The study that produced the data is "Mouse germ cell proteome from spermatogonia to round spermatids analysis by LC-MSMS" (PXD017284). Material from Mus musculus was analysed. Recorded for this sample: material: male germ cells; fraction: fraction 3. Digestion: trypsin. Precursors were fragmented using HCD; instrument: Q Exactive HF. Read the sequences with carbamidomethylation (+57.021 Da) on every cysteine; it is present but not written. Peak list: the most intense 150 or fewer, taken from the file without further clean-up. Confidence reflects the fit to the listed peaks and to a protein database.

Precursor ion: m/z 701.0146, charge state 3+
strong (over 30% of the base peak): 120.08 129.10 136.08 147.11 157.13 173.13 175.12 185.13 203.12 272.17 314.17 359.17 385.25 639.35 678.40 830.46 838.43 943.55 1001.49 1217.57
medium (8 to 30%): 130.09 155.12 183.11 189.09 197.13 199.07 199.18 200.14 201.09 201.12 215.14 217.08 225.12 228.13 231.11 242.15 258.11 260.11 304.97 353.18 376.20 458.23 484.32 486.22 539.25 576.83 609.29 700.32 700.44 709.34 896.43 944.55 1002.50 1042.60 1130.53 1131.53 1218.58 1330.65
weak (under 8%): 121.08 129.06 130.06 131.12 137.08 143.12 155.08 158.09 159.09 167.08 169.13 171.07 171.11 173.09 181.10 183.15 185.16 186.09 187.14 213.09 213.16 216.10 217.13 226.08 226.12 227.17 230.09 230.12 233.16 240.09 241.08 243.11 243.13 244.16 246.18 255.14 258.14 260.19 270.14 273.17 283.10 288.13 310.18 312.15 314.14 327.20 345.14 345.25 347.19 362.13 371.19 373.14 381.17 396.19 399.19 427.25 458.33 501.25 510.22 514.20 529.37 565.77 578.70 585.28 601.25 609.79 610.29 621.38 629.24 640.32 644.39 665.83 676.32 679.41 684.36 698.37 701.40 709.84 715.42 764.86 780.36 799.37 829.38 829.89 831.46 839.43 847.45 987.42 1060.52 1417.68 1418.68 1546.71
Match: LAELQESLSEYCGHVIPR
ID confidence: very strong
Other contenders: n/a
Modified residues: only the fixed ones; Elemental formula: C91H145N25O30S; Mass error: -4.3 ppm; Matched intensity: 40%; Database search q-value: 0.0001; Protein match: Tudor domain-containing protein 1 (Tdrd1, Q99MV1); Location: 515-532; Measured neutral mass: 2100.022 Da
Peak annotations: 175.12: y1, 272.17: y2, 385.25: y3, 484.32: y4, 621.38: y5, 678.40: y6, 838.43: y7, 1001.49: y8, 501.25: y8^2+, 1130.53: y9, 565.77: y9^2+, 1217.57: y10, 609.29: y10^2+, 1330.65: y11, 665.83: y11^2+, 1417.68: y12, 709.34: y12^2+, 1546.71: y13, 185.13: b2, 314.17: b3, 427.25: b4, 684.36: b6, 158.09: y1-NH3, 255.14: y2-NH3, 764.86: y13-H2O^2+, 829.38: y14-NH3^2+, 157.13: a2, 345.14: internal QES, 353.18: internal ELQ-H2O, 371.19: internal ELQ, 136.08: Y immonium, 137.08: Y immonium isotope, 273.17: y2 isotope, 609.79: y10^2+ isotope, 610.29: y10^2+ 2nd isotope, 679.41: y6 isotope, 709.84: y12^2+ isotope, 829.89: y14-NH3^2+ isotope, 839.43: y7 isotope, 1002.50: y8 isotope, 1131.53: y9 isotope, 1218.58: y10 isotope, 1418.68: y12 isotope